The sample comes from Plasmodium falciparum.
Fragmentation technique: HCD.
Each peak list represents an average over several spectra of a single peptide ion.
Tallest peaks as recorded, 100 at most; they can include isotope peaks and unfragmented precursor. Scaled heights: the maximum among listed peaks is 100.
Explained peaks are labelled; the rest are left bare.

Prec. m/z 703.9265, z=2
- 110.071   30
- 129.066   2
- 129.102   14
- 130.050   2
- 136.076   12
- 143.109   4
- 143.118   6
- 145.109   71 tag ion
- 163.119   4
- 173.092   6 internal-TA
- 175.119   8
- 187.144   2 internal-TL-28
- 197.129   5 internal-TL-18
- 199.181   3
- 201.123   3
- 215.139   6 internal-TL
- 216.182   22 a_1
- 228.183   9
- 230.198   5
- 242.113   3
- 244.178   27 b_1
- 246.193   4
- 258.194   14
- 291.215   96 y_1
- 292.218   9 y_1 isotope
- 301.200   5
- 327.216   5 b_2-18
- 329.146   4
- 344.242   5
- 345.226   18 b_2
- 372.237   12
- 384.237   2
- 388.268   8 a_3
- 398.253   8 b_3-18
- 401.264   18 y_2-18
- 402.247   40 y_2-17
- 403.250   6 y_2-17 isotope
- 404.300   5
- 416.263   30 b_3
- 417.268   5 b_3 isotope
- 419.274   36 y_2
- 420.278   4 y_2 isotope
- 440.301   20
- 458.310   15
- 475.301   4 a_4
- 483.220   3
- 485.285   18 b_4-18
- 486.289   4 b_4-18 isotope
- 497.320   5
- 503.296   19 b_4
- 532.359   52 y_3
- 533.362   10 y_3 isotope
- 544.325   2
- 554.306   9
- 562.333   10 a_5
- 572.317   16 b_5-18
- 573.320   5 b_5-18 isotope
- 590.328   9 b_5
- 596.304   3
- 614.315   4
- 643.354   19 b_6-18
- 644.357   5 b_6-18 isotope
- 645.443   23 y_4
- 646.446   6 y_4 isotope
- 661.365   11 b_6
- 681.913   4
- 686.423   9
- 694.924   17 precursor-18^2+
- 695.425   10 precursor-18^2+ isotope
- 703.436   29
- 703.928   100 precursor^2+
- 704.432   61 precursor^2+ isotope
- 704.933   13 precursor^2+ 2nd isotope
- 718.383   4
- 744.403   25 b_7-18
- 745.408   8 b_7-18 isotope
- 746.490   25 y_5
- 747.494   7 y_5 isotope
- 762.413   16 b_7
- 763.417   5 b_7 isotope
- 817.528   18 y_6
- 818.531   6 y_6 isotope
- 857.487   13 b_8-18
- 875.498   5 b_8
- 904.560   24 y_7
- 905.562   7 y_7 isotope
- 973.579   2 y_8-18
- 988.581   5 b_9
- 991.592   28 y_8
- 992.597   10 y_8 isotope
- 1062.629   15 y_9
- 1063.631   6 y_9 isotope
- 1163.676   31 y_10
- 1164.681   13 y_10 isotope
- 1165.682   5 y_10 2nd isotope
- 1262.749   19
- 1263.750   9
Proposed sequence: (itraq4)-VTASSATLLQK(itraq4) (99%)
Mods: an iTRAQ 4-plex tag on the N-terminus and an iTRAQ 4-plex tag on K11
Molecular formula: C56[13C]6H111N15[15N]2O19
Explained intensity: 79%
Cleavages seen: 10 of 10
Order not fixed by the main ion series: none